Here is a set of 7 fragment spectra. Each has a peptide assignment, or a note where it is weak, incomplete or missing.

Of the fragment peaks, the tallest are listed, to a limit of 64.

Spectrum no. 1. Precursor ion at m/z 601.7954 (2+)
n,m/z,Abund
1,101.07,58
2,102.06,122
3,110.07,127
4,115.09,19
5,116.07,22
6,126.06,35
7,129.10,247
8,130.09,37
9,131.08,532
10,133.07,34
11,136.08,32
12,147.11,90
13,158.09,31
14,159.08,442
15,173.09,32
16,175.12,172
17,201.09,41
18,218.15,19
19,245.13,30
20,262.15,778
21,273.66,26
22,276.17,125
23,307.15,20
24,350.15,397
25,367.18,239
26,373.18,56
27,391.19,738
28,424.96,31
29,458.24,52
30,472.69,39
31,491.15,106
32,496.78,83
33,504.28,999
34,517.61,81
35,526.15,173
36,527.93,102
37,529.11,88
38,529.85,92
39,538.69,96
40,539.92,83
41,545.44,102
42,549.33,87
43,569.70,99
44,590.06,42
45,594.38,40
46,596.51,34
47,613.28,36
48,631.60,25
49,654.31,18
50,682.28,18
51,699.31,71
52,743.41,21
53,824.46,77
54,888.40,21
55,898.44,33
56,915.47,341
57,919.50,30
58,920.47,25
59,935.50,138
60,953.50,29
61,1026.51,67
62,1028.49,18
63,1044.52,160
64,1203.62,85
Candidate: no peptide assigned
Measured neutral mass: 1201.576 Da

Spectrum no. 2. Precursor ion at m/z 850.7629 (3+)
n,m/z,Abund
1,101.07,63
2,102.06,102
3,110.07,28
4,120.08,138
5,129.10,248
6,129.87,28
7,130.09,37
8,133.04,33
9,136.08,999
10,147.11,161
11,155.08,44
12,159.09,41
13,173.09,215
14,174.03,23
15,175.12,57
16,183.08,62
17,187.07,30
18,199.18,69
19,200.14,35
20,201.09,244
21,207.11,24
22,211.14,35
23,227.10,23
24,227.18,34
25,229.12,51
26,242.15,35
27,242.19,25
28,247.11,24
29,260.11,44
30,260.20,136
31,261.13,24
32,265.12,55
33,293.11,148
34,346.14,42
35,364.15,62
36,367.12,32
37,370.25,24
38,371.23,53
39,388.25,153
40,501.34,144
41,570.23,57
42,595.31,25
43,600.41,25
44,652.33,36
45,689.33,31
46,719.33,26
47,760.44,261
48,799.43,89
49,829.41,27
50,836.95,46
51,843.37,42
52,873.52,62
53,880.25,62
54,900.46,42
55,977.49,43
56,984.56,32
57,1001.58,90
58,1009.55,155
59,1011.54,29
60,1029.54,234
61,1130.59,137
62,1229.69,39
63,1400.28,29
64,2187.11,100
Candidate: EAYENGTLKGEQ[Deamidated]VEQLC[Carbamidomethyl]VLQLK (70%) or EAYEN[Deamidated]GTLKGEQVEQLC[Carbamidomethyl]VLQLK (20%)
Same sequence; the site is what is uncertain.
Protein's organism: Trypanosoma brucei | Measured neutral mass: 2549.267 Da
Ion assignments for the first candidate: 147.11: y1; 260.20: y2; 388.25: y3; 501.34: y4; 600.41: y5; 760.44: y6; 873.52: y7; 1001.58: y8; 1229.69: y10; 836.95: y14++; 1029.54: y18++; 2187.11: y19; 201.09: b2; 364.15: b3; 129.10: y1-H2O; 130.09: y1-NH3; 242.19: y2-H2O; 370.25: y3-H2O; 371.23: y3-NH3; 984.56: y8-NH3; 183.08: b2-H2O; 346.14: b3-H2O; 102.06: a1; 173.09: a2; 187.07: int(GE); 229.12: int(Q[Deamidated]V); 242.15: int(QL); 260.11: int(C[Carbamidomethyl]V); 265.12: int(YE-CO); 293.11: int(YE); 101.07: Q immonium; 133.04: C(cam) immonium; 136.08: Y immonium

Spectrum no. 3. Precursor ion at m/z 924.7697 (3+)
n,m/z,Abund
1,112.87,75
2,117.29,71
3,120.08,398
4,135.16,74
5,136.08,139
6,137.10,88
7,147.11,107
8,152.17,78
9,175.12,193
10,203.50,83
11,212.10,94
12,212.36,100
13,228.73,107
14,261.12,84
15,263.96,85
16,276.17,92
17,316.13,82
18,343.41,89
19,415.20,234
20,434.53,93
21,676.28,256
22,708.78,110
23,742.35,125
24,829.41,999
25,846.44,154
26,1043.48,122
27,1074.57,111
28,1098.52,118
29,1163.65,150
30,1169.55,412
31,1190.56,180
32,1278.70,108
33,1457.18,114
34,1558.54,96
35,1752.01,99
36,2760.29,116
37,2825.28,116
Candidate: C[Pyro-carbamidomethyl]RDITLLQDAPGC[Carbamidomethyl]VFDVPEDVVDR (35%)
Measured neutral mass: 2771.287 Da
Ion assignments: 175.12: y1; 829.41: y7; 415.20: y7++; 1043.48: y9; 1190.56: y10; 742.35: b6; 1098.52: b9; 1169.55: b10; 676.28: int(PGC[Carbamidomethyl]VFD); 120.08: F immonium

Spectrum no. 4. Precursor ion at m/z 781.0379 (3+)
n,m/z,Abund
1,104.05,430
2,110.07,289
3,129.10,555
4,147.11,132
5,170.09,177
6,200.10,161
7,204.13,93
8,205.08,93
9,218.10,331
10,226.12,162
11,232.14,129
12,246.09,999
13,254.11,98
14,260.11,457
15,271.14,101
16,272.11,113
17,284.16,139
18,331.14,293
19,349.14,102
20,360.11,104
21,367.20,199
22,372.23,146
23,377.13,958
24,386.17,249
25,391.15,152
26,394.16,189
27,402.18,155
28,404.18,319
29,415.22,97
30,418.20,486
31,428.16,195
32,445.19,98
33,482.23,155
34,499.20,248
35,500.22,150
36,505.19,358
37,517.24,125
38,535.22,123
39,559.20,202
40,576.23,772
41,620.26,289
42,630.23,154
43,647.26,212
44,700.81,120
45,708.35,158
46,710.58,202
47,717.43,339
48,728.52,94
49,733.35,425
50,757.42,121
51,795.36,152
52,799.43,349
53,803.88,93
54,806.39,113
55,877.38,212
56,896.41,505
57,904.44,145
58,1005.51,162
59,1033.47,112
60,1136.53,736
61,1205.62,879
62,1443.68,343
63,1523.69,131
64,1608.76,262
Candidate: KTVEDKDGGVNYHYISN[Deamidated]GEGR selected as M+2 (40%)
Measured neutral mass: 2340.092 Da (M+2 peak)
Ion assignments: 232.14: y2; 418.20: y4; 620.26: y6; 733.35: y7; 896.41: y8; 1033.47: y9; 517.24: y9++; 1523.69: y14; 1443.68: b13; 803.88: b14++; 795.36: b14-NH3++; 110.07: H immonium

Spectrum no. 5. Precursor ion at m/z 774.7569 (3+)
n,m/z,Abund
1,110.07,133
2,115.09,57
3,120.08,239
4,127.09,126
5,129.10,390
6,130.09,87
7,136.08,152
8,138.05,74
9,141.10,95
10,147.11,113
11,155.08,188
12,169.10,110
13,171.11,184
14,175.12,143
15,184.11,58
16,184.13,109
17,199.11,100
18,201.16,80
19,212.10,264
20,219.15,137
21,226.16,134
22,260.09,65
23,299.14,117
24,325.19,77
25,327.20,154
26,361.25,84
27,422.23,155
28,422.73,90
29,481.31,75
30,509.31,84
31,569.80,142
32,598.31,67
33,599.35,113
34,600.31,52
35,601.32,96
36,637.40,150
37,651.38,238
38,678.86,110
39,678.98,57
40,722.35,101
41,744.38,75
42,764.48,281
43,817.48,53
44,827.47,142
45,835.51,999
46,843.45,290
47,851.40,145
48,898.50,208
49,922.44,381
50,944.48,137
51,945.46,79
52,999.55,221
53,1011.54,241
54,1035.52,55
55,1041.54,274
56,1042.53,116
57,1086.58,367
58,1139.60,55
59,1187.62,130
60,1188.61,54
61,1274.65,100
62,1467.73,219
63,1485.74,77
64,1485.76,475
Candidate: TPKPVAGIAPNSTSTADITHTLK selected as M+2 (99%)
Mods: none | Protein's organism: Trypanosoma brucei | Measured neutral mass: 2321.249 Da (M+2 peak)
Ion assignments: 147.11: y1; 361.25: y3; 599.35: y5; 827.47: y7; 898.50: y8; 999.55: y9; 1086.58: y10; 1187.62: y11; 1274.65: y12; 1485.76: y14; 199.11: b2; 327.20: b3; 651.38: b7; 764.48: b8; 835.51: b9; 129.10: y1-H2O; 130.09: y1-NH3; 817.48: b9-H2O; 171.11: a2; 141.10: int(AP-CO); 169.10: int(AP); 184.11: int(PN-CO); 212.10: int(PN); 226.16: int(PK); 299.14: int(PNS); 325.19: int(PVAG); 509.31: int(PVAGIA); 110.07: H immonium

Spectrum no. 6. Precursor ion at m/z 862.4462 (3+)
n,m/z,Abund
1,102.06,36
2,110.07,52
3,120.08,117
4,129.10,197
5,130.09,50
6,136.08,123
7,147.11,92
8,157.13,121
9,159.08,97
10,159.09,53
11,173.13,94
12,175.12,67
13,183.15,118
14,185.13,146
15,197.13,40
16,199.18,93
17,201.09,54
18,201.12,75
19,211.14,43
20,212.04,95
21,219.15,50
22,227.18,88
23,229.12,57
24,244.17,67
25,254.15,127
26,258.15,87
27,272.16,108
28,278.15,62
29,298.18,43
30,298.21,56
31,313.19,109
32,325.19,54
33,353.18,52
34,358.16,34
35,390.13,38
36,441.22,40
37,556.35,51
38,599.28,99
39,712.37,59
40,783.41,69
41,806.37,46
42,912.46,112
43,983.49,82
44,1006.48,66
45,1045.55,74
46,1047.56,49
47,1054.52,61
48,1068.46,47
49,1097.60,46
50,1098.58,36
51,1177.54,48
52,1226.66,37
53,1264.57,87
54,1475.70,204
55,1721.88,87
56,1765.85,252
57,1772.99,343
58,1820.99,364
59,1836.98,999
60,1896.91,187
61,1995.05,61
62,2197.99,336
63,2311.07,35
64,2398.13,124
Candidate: SAVEEMVPPM[Oxidation]IEGVVLEEAPSKPK selected as M+3 (55%) or SAVEEM[Oxidation]VPPMIEGVVLEEAPSKPK selected as M+3 (25%)
Same sequence; the site is what is uncertain.
Protein's organism: Trypanosoma brucei | Measured neutral mass: 2584.317 Da (M+3 peak)
Ion assignments for the first candidate: 147.11: y1; 244.17: y2; 556.35: y5; 1836.98: y17; 1098.58: y20++; 159.08: b2; 258.15: b3; 129.10: y1-H2O; 130.09: y1-NH3; 1772.99: y17-CH4SO; 313.19: int(PSK); 358.16: int(VEE); 390.13: int(EEM); 441.22: int(VPPM[Oxidation]); 102.06: E immonium

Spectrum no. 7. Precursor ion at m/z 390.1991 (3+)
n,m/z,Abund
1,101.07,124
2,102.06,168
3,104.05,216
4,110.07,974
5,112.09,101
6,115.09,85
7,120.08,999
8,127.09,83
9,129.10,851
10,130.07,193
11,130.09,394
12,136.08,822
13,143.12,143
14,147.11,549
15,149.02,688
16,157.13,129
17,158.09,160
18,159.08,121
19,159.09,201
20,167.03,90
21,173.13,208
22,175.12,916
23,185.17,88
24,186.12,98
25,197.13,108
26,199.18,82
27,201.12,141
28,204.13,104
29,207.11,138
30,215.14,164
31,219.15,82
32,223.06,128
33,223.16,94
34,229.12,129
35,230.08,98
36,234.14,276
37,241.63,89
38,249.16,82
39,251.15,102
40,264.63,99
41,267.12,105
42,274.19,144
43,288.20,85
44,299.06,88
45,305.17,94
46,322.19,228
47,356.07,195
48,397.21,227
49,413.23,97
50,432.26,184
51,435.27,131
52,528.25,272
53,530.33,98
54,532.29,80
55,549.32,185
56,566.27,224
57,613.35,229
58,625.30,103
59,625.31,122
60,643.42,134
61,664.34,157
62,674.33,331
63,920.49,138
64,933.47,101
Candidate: HKFDLMYSK (98%)
Mods: none | Protein's organism: Trypanosoma brucei | Measured neutral mass: 1167.575 Da
Ion assignments: 147.11: y1; 234.14: y2; 397.21: y3; 413.23: b3; 528.25: b4; 264.63: b4++; 129.10: y1-H2O; 130.09: y1-NH3; 104.05: M immonium; 110.07: H immonium; 120.08: F immonium; 136.08: Y immonium

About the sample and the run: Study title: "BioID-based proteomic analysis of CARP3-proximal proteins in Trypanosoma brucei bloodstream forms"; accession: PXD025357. Origin (species): Trypanosoma brucei. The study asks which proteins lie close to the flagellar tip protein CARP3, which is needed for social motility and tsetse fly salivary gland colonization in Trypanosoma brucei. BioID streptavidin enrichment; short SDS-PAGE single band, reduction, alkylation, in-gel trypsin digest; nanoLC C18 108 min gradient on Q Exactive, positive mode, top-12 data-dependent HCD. Protease used: trypsin. Note that the instrument was Q Exactive. Note that fragments of known charge are reported as if singly charged.